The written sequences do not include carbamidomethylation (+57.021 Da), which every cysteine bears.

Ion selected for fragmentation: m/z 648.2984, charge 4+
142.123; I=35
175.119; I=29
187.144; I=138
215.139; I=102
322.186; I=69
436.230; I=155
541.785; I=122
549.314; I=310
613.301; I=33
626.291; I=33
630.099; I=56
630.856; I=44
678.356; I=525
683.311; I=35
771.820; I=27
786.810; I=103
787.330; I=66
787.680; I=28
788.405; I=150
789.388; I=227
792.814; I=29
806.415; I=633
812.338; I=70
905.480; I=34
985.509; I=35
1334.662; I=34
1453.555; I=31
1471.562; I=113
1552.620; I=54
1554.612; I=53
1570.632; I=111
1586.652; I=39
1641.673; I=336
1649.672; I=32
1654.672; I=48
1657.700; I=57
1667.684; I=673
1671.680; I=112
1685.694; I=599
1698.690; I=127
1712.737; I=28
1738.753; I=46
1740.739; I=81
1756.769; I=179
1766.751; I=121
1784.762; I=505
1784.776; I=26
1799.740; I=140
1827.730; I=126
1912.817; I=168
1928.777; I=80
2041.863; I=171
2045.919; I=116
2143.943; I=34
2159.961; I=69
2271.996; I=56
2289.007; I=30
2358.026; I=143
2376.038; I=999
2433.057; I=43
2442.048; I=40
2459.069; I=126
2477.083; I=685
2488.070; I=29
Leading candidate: ITSENPDEGFKPSSGTVQELNFR with a calcium ion in place of two protons (+37.947 Da); the site is not settled (90%)
Fragment annotation: 175.119 [y1], 322.186 [y2], 436.230 [y3], 549.314 [y4], 678.356 [y5], 806.415 [y6], 905.480 [y7], 1334.662 [y12], 2045.919 [y18], 2159.961 [y19], 2289.007 [y20], 2376.038 [y21], 2477.083 [y22], 215.139 [b2], 1685.694 [b16], 1784.762 [b17], 1912.817 [b18], 2041.863 [b19], 788.405 [y6-H2O], 789.388 [y6-NH3], 2271.996 [y20-NH3], 2358.026 [y21-H2O], 2459.069 [y22-H2O], 1667.684 [b16-H2O], 1766.751 [b17-H2O], 187.144 [a2], 1657.700 [a16], 1756.769 [a17]

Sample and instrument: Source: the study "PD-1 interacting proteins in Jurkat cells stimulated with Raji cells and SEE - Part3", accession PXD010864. The sample was sourced from Homo sapiens. Recorded for this sample: strain: Jurkat T cells with Raji B cells; material: cell lysate; extract: Strep-Tactin affinity purification of PD-1 complexes. Proteins were cut into peptides with trypsin. Instrument used: Orbitrap Fusion Lumos. These are deconvoluted peaks, so an ion of higher charge, the precursor included, can appear at its 1+ m/z.